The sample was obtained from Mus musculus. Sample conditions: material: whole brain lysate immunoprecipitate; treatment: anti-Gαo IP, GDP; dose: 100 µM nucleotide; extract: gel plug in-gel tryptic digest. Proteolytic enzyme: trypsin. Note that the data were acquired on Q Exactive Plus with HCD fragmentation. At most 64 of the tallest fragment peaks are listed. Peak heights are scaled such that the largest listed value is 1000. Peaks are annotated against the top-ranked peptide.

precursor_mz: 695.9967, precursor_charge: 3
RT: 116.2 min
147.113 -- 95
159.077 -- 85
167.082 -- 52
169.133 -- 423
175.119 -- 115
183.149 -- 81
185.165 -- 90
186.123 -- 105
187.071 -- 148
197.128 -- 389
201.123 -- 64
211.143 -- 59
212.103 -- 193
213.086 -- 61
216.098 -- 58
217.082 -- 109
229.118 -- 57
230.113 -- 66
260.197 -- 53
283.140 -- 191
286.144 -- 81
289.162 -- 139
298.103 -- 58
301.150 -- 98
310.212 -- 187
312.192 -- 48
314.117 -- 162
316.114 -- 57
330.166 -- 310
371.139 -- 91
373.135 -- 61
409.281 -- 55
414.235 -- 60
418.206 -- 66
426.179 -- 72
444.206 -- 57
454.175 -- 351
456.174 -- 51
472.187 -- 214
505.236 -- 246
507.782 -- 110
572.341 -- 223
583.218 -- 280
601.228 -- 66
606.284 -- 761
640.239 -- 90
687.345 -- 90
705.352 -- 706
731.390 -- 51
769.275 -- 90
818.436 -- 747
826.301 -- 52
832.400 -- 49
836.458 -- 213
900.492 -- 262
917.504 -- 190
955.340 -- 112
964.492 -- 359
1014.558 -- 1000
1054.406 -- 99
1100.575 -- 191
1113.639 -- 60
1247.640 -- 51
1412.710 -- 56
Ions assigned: 159.077: int(GT) | 169.133: int(VP-CO) | 175.119: y1+ | 187.071: int(EG) | 197.128: int(VP) | 201.123: int(VT) | 212.103: int(AGT-H2O) | 217.082: int(SE) | 229.118: int(EV) | 230.113: int(AGT) | 289.162: y2+ | 298.103: int(EGE-H2O) | 310.212: int(PVL) | 314.117: b3+ | 316.114: int(EGE) | 371.139: b4+ | 373.135: int(EGEG) | 409.281: int(VPVL) | 418.206: y3+ | 454.175: b5-H2O+ | 472.187: b5+ | 505.236: y4+ | 507.782: y9++ | 583.218: b6-H2O+ | 601.228: b6+ | 606.284: y5+ | 640.239: b7-H2O+ | 687.345: y6-H2O+ | 705.352: y6+ | 769.275: b8-H2O+ | 818.436: y7+ | 826.301: b9-H2O+ | 917.504: y8+ | 955.340: b10-H2O+ | 1014.558: y9+ | 1054.406: b11-H2O+
Top hit: (-17.03)-QMAGTEGEGEVPVLVTSENR
Confidence: 0.99
Formula: C86H140N24O34S
Precursor mass error: -0.1 ppm
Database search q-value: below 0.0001
Taxon: Mus musculus
Stretches of unproven order: Q1-A3, G7-V11